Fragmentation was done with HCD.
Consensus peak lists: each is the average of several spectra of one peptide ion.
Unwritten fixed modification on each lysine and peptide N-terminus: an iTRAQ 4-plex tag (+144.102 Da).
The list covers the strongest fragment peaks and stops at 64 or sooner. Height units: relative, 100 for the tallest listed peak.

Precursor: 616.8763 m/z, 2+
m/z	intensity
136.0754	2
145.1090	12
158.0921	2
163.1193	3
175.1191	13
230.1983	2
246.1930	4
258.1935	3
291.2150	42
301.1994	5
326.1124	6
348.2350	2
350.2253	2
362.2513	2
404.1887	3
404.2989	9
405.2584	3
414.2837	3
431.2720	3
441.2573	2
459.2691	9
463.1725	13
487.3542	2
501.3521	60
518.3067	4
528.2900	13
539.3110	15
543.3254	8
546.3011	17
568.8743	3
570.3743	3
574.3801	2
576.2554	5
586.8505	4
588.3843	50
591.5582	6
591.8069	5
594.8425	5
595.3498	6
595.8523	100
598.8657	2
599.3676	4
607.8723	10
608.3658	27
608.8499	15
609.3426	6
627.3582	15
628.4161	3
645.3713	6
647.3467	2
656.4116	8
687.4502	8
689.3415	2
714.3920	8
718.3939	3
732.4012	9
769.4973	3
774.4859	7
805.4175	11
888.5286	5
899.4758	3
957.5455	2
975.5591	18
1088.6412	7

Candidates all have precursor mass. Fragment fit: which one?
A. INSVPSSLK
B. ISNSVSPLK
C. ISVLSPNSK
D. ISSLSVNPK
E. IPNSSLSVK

B, i.e. ISNSVSPLK.

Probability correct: 99%
Labelled peaks: 501.3521 (y_3); 588.3843 (y_4); 291.2150 (y_1); 608.3658 (parent-NH3++); 975.5591 (y_8); 546.3011 (b_4); 627.3582 (b_5-H2O); 528.2900 (b_4-H2O); 145.1090 (tag ion); 607.8723 (parent-H2O++); 404.2989 (y_2); 732.4012 (b_6); 459.2691 (b_3); 687.4502 (y_5); 714.3920 (b_6-H2O); 774.4859 (y_6); 645.3713 (b_5); 888.5286 (y_7); 518.3067 (a_4); 258.1935 (b_1); 431.2720 (a_3); 570.3743 (y_4-H2O); 957.5455 (y_8-H2O); 441.2573 (b_3-H2O); 230.1983 (a_1)